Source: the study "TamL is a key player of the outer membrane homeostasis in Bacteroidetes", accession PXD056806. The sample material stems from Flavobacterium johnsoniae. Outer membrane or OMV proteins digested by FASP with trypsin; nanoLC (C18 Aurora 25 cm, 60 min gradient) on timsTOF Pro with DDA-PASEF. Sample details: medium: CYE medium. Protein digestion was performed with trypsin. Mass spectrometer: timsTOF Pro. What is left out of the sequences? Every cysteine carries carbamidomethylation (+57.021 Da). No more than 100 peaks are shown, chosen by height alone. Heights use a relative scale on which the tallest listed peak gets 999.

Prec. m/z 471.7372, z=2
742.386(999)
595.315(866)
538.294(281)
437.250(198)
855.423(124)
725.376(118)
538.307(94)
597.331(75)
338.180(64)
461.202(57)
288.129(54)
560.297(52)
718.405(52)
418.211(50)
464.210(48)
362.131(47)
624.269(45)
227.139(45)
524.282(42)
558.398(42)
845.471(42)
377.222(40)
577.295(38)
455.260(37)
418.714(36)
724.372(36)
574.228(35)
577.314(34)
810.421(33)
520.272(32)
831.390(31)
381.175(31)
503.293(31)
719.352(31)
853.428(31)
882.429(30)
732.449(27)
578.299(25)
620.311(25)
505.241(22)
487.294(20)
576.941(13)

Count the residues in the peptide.
Its length is 8 residues.

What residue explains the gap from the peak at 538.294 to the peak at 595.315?
Here the gap is 57.021, a match for glycine (G) with its residue mass of 57.021.

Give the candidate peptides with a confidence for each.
{"AEFGTVYR": 0.99}

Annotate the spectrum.
338.180 is y2 | 437.250 is y3 | 538.294 is y4 | 595.315 is y5 | 742.386 is y6 | 577.314 is y5-H2O | 724.372 is y6-H2O

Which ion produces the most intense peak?
The ion at m/z 742.386 is y6, corresponding to the last 6 residues (FGTVYR), charge 1+.